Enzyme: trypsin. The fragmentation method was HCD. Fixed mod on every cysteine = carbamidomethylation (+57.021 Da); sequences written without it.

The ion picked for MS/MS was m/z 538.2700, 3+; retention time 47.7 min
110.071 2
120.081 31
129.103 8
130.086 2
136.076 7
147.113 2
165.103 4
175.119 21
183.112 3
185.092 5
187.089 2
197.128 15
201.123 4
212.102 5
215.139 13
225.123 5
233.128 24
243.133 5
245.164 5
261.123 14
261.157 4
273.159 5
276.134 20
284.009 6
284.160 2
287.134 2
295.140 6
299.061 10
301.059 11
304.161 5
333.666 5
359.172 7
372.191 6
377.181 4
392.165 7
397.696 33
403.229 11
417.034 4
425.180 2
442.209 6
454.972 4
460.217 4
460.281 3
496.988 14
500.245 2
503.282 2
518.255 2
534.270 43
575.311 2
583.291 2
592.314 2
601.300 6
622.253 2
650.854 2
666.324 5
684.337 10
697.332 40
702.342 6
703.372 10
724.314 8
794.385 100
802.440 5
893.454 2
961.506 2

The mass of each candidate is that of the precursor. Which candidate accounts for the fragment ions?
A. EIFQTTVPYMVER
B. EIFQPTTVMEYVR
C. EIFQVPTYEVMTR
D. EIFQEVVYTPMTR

Select A (EIFQTTVPYMVER). Series b and y, matched ions: 10 for A, 4 for B, 3 for C and 3 for D.

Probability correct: 0.99
Ions assigned: Imm-F = 120.081; Imm-Y = 136.076; y_1+ = 175.119; internal TV-H2O = 183.112; internal VP = 197.128; internal TV = 201.123; a_2+ = 215.139; b_2-H2O+ = 225.123; internal PY-CO = 233.128; b_2+ = 243.133; internal PY = 261.123; internal FQ = 276.134; y_2-NH3+ = 287.134; y_2+ = 304.161; internal FQT-H2O = 359.172; b_3-H2O+ = 372.191; internal FQT = 377.181; internal PYM = 392.165; y_6++ = 397.696; y_3+ = 403.229; b_4-H2O+ = 500.245; b_4+ = 518.255; y_4+ = 534.270; b_5-H2O+ = 601.300; y_5+ = 697.332; b_6-H2O+ = 702.342; y_6+ = 794.385; y_7+ = 893.454